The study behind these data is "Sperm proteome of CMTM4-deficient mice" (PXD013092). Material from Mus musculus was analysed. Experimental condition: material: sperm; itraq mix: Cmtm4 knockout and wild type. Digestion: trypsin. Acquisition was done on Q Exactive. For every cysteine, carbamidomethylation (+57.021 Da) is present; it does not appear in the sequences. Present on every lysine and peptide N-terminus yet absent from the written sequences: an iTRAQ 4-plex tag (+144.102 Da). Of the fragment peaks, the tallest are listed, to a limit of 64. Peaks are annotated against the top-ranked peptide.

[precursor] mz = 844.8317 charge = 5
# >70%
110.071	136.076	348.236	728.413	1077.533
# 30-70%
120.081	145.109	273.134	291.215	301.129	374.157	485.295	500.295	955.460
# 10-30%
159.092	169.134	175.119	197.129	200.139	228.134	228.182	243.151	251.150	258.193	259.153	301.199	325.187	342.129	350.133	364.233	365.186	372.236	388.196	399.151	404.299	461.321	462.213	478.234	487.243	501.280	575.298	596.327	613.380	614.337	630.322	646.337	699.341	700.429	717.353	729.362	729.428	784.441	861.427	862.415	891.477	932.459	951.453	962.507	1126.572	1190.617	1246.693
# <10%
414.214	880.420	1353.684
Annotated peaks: y1+ +K 291.215; y2+ +G 348.236; y3+ +H 485.295; y3++ 243.151; y4+ +E 614.337; y5+ +D 729.362; y5++ 365.186; y7+ +PE 955.460; y7++ 478.234; b1+ +N 259.153; b2+ +L 372.236; b3+ +Q 500.295; b4+ +L 613.380; b5+ +D 728.413; b6+ +Y 891.477; b7+ +A 962.507; b8+ +D 1077.533; b9+ +L 1190.617; b10+ +Y 1353.684; y4-H2O+ 596.327; internal PV-CO 169.134; internal PV 197.129; internal VQ-CO 200.139; internal VQ 228.134; internal IH 251.150; internal HY-CO 273.134; internal HY 301.129; internal PVQ 325.187; internal PED 342.129; internal DYA 350.133; internal LIH 364.233; internal PGED 399.151; internal IHY 414.214; imm. H 110.071; imm. F 120.081; imm. Y 136.076; whole tag 145.109
Ranked matches:
- NLQLDYADLYLIHYPVQMKPGEDLFPEDEHGK (confidence 99%)
Modifications: only the fixed ones
Formula: C185[13C]9H291N44[15N]3O56S
Calculated monoisotopic mass: 4219.1302 Da
Precursor error: -1.9 ppm
Matched intensity: 73%
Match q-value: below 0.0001
Order not fixed by the main ion series: L11-F25, P26-E27